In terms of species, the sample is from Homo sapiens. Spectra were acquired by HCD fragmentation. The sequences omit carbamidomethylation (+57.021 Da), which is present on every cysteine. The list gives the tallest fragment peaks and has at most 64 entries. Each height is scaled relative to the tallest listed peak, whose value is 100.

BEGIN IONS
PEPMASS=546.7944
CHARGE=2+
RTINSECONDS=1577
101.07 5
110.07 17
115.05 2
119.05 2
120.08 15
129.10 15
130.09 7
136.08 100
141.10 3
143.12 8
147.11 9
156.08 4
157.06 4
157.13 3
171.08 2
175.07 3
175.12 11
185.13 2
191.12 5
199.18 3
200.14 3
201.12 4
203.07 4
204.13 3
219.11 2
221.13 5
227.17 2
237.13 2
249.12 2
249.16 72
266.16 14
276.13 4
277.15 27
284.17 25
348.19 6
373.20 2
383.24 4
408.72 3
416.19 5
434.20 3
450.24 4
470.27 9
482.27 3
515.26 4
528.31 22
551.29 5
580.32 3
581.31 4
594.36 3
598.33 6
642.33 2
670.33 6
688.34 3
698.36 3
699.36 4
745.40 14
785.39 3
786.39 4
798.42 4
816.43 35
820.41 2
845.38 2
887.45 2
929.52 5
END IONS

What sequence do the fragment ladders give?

A precursor at m/z 546.7944 with charge 2+ means a neutral mass of 1091.574 Da.

The y-ion series, read from the C-terminus, with a start of 19.018 (water plus a proton):
y1 147.11: +128.09 = K
y2 284.17: +137.06 = H
y3 383.24: +99.07 = V
y4 470.27: +87.03 = S
y5 598.33: +128.06 = Q
y6 745.40: +147.07 = F
y7 816.43: +71.03 = A
y8 929.52: +113.09 = L/I
What is left from the last y ion to MH+: 163.06 = Y

We read the b series from the N-terminus, starting from a proton (1.007):
b2 277.15: +276.14 = possibly L/I + Y (order not shown)
b3 348.19: +71.04 = A

It matches YLAFQSVHK, which is 1091.576 Da by calculation. The ladders do not distinguish L from I.

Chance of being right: 99%
Matched peaks: [(101.07, "immonium Q"), (110.07, "immonium H"), (120.08, "immonium F"), (129.10, "y1-H2O"), (130.09, "y1-NH3"), (136.08, "immonium Y"), (147.11, "y1"), (157.13, "int LA-CO"), (185.13, "int LA"), (191.12, "int AF-CO"), (219.11, "int AF"), (237.13, "int VH"), (249.16, "a2"), (266.16, "y2-H2O"), (276.13, "int FQ"), (277.15, "b2"), (284.17, "y2"), (348.19, "b3"), (373.20, "y6^2+"), (383.24, "y3"), (408.72, "y7^2+"), (434.20, "int AFQS"), (470.27, "y4"), (580.32, "y5-H2O"), (581.31, "y5-NH3"), (598.33, "y5"), (745.40, "y6"), (798.42, "y7-H2O"), (816.43, "y7"), (929.52, "y8")]